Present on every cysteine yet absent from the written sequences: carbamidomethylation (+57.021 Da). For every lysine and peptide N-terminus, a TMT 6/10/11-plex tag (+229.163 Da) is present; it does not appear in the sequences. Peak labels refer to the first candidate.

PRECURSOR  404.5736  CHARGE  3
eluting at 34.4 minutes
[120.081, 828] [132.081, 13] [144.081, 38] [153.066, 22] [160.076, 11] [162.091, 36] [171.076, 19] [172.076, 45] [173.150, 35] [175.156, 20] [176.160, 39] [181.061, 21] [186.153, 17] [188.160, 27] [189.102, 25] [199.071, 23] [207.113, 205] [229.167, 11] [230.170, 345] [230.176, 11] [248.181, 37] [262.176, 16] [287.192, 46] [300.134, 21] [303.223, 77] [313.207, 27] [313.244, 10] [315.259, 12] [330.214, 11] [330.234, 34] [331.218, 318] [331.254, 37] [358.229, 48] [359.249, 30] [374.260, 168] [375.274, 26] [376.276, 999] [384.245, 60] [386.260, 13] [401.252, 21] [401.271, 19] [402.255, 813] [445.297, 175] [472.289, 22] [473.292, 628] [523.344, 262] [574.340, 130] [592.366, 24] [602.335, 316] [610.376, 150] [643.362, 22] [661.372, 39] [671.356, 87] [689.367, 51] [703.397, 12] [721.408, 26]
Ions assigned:
- immonium F, 120.081
- intact tag, 230.170
- y2²⁺, 262.176
- a1, 303.223
- b1, 331.218
- y1-NH3, 359.249
- a2, 374.260
- y1, 376.276
- b2-H2O, 384.245
- b2, 402.255
- a3, 445.297
- b3, 473.292
- y2, 523.344
- a4, 574.340
- y3-H2O, 592.366
- b4, 602.335
- y3, 610.376
- a5, 661.372
- b5-H2O, 671.356
- b5, 689.367
- y4-H2O, 721.408
Match: TAAESFK - 0.99
Bond coverage: 6 of 6 | Protein's organism: Homo sapiens

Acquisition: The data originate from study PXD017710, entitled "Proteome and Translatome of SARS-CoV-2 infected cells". The sample was prepared from Homo sapiens. Conditions of this sample: run type: fraction series; material: cells; fraction: 4. Digested with trypsin. Acquired on Q Exactive HF with HCD.